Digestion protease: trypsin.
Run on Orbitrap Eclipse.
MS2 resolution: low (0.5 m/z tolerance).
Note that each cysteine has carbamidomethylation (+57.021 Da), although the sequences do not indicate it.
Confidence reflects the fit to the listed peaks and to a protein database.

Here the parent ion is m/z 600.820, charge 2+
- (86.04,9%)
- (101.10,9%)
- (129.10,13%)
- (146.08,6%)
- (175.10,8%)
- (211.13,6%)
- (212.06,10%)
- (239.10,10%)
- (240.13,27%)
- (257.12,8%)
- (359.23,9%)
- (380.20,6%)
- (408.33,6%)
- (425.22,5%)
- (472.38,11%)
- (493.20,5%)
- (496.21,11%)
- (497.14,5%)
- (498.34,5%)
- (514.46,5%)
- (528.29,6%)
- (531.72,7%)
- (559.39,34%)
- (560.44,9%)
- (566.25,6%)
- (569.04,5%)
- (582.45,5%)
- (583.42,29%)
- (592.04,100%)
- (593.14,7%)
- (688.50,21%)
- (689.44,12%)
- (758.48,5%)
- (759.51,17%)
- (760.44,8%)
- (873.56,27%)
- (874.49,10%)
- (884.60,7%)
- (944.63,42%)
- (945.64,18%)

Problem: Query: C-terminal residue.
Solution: That is arginine (R).

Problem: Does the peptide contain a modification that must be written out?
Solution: No, none to report.

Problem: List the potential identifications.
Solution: {"QQANAESLIAR": "almost certain"}

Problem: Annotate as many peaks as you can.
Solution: 592.04 parent-H2O^2, 944.63 y9, 559.39 y5, 873.56 y8, 240.13 b2-NH3, 688.50 y6, 945.64 y9+i, 759.51 y7, 689.44 y6+i, 472.38 y4, 496.21 b5-NH3, 239.10 b2-H2O, 874.49 y8+i, 560.44 y5+i, 359.23 y3, 101.10 a1, 86.04 L/I immonium, 175.10 y1, 257.12 b2, 760.44 y7+i, 380.20 y7^2, 425.22 b4-NH3, 497.14 b5-NH3+i

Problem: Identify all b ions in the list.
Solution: b2.

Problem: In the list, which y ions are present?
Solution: y1, y3, y4, y5, y6, y7, y8 and y9.

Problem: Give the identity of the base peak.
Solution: m/z 592.04 is identified as parent-H2O^2, representing the whole peptide after loss of water.

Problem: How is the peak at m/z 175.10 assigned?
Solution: m/z 175.10 is assigned as y1, that is, the last residue (R), charge 1+.